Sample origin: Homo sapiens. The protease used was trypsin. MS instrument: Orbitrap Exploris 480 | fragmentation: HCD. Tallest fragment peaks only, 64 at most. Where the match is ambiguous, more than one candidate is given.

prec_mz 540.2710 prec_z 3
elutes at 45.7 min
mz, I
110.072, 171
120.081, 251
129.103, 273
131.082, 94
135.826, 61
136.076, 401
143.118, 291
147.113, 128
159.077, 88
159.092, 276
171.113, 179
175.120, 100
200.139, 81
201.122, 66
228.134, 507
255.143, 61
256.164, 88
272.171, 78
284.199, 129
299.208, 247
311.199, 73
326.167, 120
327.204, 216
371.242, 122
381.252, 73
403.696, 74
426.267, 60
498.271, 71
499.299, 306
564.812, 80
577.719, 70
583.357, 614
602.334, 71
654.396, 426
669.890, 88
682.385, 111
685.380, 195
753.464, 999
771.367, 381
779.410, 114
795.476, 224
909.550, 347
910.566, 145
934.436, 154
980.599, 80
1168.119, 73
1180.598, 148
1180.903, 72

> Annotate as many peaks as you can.
136.076 [imm Y]; 159.092 [imm W]; 175.120 [y1]; 255.143 [y2-NH3]; 272.171 [y2]; 371.242 [y3]; 499.299 [y4]; 685.380 [y5]; 771.367 [b6]; 934.436 [b7]

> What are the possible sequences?
ERIEQDYWQVPR (prob. 0.99)
Apparently also in the isolation window: VAGVVAPTLPR/2 at m/z 540.33, with 171.113 [b2]; 228.134 [b3]; 327.204 [b4]; 583.357 [y5]; 654.396 [y6]; 753.464 [y7]; 909.550 [y9]; 980.599 [y10]